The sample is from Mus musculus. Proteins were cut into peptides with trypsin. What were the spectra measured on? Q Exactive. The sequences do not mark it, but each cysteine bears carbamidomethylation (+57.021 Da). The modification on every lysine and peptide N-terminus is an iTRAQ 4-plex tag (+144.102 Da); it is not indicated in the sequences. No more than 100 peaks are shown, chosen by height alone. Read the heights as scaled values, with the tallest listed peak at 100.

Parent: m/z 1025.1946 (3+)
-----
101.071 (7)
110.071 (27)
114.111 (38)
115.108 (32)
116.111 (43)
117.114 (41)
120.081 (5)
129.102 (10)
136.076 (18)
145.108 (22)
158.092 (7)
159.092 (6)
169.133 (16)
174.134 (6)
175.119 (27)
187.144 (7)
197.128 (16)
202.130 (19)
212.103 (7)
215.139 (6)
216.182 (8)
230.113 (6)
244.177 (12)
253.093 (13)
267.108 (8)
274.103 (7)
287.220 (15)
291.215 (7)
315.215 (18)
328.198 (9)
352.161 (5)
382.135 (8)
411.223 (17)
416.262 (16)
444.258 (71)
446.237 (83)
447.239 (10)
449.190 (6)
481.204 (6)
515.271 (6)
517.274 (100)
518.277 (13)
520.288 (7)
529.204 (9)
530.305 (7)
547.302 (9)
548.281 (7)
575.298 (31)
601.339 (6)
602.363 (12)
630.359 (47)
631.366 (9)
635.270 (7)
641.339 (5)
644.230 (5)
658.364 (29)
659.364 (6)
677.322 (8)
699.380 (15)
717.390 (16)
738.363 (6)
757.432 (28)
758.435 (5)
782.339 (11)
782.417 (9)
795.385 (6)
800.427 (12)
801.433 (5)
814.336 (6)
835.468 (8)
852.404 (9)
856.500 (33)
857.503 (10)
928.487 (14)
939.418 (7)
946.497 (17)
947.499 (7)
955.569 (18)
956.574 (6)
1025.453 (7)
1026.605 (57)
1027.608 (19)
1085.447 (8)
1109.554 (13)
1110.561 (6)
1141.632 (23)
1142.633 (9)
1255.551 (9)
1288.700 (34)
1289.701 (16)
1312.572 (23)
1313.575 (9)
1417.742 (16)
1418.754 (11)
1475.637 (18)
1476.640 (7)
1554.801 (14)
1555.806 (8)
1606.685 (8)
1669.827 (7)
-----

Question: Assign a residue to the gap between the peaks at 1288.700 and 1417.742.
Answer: Spacing 129.042 -> glutamate (E), residue mass 129.043.

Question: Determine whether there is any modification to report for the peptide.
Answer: Negative.

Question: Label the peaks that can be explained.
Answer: 175.119 -> y1 +R, 416.262 -> y4 +AGL, 530.305 -> y6 +GG, 601.339 -> y7 +A, 658.364 -> y8 +G, 757.432 -> y9 +V, 856.500 -> y10 +V, 955.569 -> y11 +V, 1141.632 -> y13 +DA, 1288.700 -> y14 +F, 1417.742 -> y15 +E, 1554.801 -> y16 +H, 1669.827 -> y17 +D, 244.177 -> b1 +V, 446.237 -> b3 +SD, 517.274 -> b4 +A, 630.359 -> b5 +I, 717.390 -> b6 +S, 946.497 -> b8 +TQ, 1109.554 -> b9 +Y, 158.092 -> y1-NH3, 328.198 -> y3-NH3, 641.339 -> y8-NH3, 699.380 -> b6-H2O, 800.427 -> b7-H2O, 928.487 -> b8-H2O, 216.182 -> a1, 602.363 -> a5, 169.133 -> internal PV-CO, 197.128 -> internal PV, 212.103 -> internal TQ-H2O, 230.113 -> internal TQ, 253.093 -> internal DH, 267.108 -> internal HE, 274.103 -> internal SDA, 352.161 -> internal VDH, 382.135 -> internal DHE, 411.223 -> internal PVVD, 481.204 -> internal VDHE, 529.204 -> internal DHEF, 548.281 -> internal PVVDH, 677.322 -> internal PVVDHE, 101.071 -> imm(Q), 110.071 -> imm(H), 120.081 -> imm(F), 136.076 -> imm(Y), 145.108 -> intact tag, 114.111 -> reporter ion, 115.108 -> reporter ion, 116.111 -> reporter ion, 117.114 -> reporter ion, 447.239 -> b3 isotope, 518.277 -> b4 isotope, 631.366 -> b5 isotope, 659.364 -> y8 isotope, 758.435 -> y9 isotope, 801.433 -> b7-H2O isotope, 857.503 -> y10 isotope, 947.499 -> b8 isotope, 956.574 -> y11 isotope, 1110.561 -> b9 isotope, 1142.633 -> y13 isotope, 1289.701 -> y14 isotope, 1418.754 -> y15 isotope, 1555.806 -> y16 isotope

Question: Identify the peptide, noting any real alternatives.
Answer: VSDAISTQYPVVDHEFDAVVVGAGGAGLR
How sure: 0.99

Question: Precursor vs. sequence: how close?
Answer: Theory gives m/z 1025.1952; the error is then -0.6 ppm.